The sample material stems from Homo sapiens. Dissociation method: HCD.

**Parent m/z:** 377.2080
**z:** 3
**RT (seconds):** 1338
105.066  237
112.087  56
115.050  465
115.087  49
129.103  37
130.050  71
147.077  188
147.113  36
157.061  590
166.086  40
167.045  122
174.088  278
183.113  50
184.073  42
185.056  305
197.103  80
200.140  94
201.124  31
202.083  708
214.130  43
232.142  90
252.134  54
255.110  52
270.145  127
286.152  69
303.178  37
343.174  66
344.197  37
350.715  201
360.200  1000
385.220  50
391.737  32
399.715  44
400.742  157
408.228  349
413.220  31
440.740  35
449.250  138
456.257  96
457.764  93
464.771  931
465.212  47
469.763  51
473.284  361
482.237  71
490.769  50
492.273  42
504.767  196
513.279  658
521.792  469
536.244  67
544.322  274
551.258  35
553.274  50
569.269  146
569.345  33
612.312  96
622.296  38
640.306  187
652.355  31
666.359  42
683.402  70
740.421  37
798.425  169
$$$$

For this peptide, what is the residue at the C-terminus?
Glutamine (Q)

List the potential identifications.
SNLDRALGRQ
Confidence in the match: 99%
Other contenders: none

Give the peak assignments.
112.087 [immonium R-NH3], 130.050 [y1-NH3], 147.077 [y1], 174.088 [a2], 184.073 [b2-H2O], 185.056 [b2-NH3], 202.083 [b2], 214.130 [internal GR], 286.152 [y2-NH3], 303.178 [y2], 343.174 [y3-NH3], 350.715 [y6^2], 360.200 [y3], 385.220 [internal LDR], 399.715 [y7-NH3^2], 408.228 [y7^2], 456.257 [y4-NH3], 464.771 [y8^2], 473.284 [y4], 492.273 [b9^2], 513.279 [y9-NH3^2], 521.792 [y9^2], 544.322 [y5], 569.269 [b5-NH3], 640.306 [b6-NH3], 683.402 [y6-NH3], 798.425 [y7-NH3]